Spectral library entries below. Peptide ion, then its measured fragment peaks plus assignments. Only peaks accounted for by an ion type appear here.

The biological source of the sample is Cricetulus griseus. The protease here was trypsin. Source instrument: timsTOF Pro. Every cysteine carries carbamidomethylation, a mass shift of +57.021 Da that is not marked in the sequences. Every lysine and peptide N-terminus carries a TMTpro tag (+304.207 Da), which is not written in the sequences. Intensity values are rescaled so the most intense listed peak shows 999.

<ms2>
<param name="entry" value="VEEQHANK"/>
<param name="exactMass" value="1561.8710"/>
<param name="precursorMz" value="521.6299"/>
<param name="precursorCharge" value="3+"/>
<mz_array>102.054 110.072 305.214 376.287 404.284 451.323 533.325 565.364 634.373 636.398 662.369 762.429 790.423</mz_array>
<intensity_array>43 999 57 36 121 42 216 41 94 53 173 57 61</intensity_array>
<assignment>"Imm-E" "Imm-H" "intact tag" "a1" "b1" "y1" "b2" "y2" "a3" "y3" "b3" "a4" "b4"</assignment>
</ms2>
Confidence: 99%